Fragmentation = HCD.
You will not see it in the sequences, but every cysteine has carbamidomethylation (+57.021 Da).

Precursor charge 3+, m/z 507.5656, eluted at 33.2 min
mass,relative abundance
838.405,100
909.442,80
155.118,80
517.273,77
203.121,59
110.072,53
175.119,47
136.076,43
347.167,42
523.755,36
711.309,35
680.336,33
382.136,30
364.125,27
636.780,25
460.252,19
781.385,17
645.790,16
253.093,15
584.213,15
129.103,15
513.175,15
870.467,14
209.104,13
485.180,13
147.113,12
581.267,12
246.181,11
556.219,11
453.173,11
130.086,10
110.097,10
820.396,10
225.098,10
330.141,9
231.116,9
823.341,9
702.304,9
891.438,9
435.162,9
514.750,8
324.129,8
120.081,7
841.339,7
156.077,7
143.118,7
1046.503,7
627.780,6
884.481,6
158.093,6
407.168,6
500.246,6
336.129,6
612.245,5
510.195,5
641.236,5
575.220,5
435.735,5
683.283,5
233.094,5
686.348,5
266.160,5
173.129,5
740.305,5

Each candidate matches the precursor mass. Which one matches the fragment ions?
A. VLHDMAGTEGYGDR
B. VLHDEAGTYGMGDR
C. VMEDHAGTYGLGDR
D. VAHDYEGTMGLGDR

VMEDHAGTYGLGDR (C). b and y ions matched: 3 for A, 3 for B, 17 for C and 5 for D.

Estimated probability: 99%
Assignments: y1 (175.119), y3 (347.167), y4 (460.252), y5 (517.273), y6 (680.336), y7 (781.385), y8 (838.405), y9 (909.442), y10 (1046.503), y10(2+) (523.755), y11(2+) (581.267), y12(2+) (645.790), y13(2+) (711.309), b2 (231.116), b5 (612.245), b6 (683.283), b7 (740.305), y1-NH3 (158.093), y3-NH3 (330.141), y5-NH3 (500.246), y8-H2O (820.396), y9-H2O (891.438), y10-H2O(2+) (514.750), y12-H2O(2+) (636.780), y13-H2O(2+) (702.304), b8-H2O (823.341), a2 (203.121), internal HA (209.104), internal DH-CO (225.098), internal DH (253.093), internal DHA (324.129), internal EDH-H2O (364.125), internal EDH (382.136), internal EDHA (453.173), internal MEDH (513.175), imm(H) (110.072), imm(Y) (136.076)